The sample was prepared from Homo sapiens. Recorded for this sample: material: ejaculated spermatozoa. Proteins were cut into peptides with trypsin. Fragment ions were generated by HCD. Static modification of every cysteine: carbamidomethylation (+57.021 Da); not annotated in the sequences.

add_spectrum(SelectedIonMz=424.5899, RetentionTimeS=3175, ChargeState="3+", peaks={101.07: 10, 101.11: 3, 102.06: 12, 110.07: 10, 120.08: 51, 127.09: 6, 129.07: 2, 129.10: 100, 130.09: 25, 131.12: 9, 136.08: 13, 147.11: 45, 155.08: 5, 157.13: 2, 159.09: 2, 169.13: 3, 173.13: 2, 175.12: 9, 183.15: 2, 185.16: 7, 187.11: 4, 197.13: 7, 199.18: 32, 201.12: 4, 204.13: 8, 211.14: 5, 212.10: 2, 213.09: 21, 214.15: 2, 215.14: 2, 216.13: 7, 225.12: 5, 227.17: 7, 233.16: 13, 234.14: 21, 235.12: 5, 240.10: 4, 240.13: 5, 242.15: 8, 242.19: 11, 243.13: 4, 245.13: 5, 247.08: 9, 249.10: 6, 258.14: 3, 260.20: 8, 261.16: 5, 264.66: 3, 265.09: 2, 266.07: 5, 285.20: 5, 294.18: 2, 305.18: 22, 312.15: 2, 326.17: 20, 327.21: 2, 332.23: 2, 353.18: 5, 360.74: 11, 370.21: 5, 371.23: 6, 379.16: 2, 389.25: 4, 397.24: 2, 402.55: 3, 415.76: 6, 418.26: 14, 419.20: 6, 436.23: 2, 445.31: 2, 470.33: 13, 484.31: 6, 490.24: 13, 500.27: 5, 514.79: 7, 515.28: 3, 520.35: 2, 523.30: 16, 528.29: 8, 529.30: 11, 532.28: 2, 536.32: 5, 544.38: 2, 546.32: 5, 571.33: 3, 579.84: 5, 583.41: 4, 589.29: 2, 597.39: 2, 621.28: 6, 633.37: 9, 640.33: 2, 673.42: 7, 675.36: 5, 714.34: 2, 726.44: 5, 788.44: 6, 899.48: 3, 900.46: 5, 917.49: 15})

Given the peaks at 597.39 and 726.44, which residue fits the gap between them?
Measured gap 129.05 versus residue mass 129.04: a match to glutamate (E).

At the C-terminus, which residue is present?
The residue is lysine (K).

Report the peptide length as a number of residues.
A total of 11 residues.

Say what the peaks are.
147.11: y1 +K; 234.14: y2 +S; 305.18: y3 +A; 418.26: y4 +L; 546.32: y5 +Q; 675.36: y6 +E; 788.44: y7 +L; 917.49: y8 +E; 523.30: y9(2+) +K; 579.84: y10(2+) +L; 227.17: b2 +LL; 484.31: b4 +KE; 597.39: b5 +L; 726.44: b6 +E; 129.10: y1-H2O; 130.09: y1-NH3; 216.13: y2-H2O; 201.12: y4-NH3(2+); 529.30: y5-NH3; 264.66: y5-H2O(2+); 899.48: y8-H2O; 900.46: y8-NH3; 514.79: y9-NH3(2+); 571.33: y10-NH3(2+); 169.13: b3-H2O(2+); 199.18: a2; 371.23: int LKE; 500.27: int KELE; 101.07: imm Q; 101.11: imm K; 102.06: imm E

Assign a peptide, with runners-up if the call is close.
LLKELEQLASK - almost certain, 99%

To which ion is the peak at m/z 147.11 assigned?
m/z 147.11, ion y1, the last residue (K), charge 1+.

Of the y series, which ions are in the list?
y1, y2, y3, y4, y5, y6, y7, y8, y9 and y10.